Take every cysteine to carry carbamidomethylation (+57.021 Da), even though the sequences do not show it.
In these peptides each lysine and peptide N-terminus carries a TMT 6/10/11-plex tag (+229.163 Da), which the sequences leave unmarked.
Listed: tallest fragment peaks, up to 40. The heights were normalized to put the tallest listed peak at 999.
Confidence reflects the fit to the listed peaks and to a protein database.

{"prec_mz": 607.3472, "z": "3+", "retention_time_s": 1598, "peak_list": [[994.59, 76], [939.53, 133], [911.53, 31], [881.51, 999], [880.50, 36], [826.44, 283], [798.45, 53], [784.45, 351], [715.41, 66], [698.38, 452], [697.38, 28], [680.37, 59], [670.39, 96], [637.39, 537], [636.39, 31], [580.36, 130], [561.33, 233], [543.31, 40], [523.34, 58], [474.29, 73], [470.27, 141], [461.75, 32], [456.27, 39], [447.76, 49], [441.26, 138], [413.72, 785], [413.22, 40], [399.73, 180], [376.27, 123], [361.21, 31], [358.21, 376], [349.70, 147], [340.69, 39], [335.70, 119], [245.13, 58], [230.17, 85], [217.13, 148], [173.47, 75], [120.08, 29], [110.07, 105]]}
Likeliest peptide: MLSHQLPFGGFK - confident
Mods: only the fixed ones
Formula: C80[13C]8H136N18[15N]2O19S
Share of listed intensity explained: 90%
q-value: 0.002
Protein's organism: Chaetomium thermophilum
Precursor neutral mass: 1819.020 Da
Marked peaks:
376.27	y1
523.34	y2
580.36	y3
637.39	y4
784.45	y5
881.51	y6
441.26	y6^2
994.59	y7
361.21	b1
474.29	b2
561.33	b3
698.38	b4
349.70	b4^2
826.44	b5
413.72	b5^2
939.53	b6
470.27	b6^2
543.31	b3-H2O
680.37	b4-H2O
340.69	b4-H2O^2
461.75	b6-NH3^2
670.39	a4
798.45	a5
911.53	a6
217.13	internal PF-CO
245.13	internal PF
358.21	internal LPF
110.07	H immonium
120.08	F immonium
230.17	cleaved tag

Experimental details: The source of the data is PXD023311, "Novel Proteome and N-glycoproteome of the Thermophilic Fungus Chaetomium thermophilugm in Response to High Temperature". Species sampled: Thermochaetoides thermophila. Sample details: strain: CGMCC 3.17990; material: mycelium; medium: CCM medium; time: 3 days growth; temperature: 30, 50 and 55 °C mixed in one TMT set; fraction: 17. Protein cleavage by trypsin. These are HCD spectra acquired on Q Exactive Plus.